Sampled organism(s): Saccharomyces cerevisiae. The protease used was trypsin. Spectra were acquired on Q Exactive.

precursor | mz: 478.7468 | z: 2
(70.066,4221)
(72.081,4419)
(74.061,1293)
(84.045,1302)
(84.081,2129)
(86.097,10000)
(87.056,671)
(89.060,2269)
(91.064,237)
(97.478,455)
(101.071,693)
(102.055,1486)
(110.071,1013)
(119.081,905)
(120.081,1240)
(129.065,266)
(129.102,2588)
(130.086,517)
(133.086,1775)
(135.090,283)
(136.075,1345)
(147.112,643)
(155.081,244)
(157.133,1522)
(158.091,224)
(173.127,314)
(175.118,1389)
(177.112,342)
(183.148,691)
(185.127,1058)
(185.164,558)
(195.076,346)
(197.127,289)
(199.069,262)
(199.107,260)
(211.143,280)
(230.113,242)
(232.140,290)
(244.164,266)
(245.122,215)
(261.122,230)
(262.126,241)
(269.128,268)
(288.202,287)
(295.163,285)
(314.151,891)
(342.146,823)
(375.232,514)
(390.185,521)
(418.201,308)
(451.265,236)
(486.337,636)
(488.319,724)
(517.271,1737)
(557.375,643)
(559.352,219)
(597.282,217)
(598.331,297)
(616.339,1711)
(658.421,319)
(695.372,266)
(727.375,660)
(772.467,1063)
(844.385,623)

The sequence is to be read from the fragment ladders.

Taking the precursor at m/z 478.7468 with its charge of 2+, we get a neutral mass of 955.479 Da.

Start at 19.018 (water plus a proton) and follow the y series from the C-terminus:
y1 175.118: +156.100 = R
y2 288.202: +113.084 = L/I
y3 451.265: +163.063 = Y
y4 598.331: +147.066 = F
y5 727.375: +129.044 = E
What remains between the final y ion and the whole peptide (MH+)? 229.11 = perhaps Q + T (order unknown)

From these steps alone: <gap 229.11>EFYLR. Each L may be isoleucine.

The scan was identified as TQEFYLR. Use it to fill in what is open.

The gap of 229.11 is TQ, calculated 229.106.
Peptide mass: 955.476 Da (calculated).

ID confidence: high, 99%
Fragment ions: 74.061 is a1 | 84.045 is imm E-H2O | 86.097 is imm L/I | 101.071 is imm Q | 102.055 is imm E | 120.081 is imm F | 136.075 is imm Y | 158.091 is y1-NH3 | 175.118 is y1 | 230.113 is b2 | 288.202 is y2 | 451.265 is y3 | 598.331 is y4 | 727.375 is y5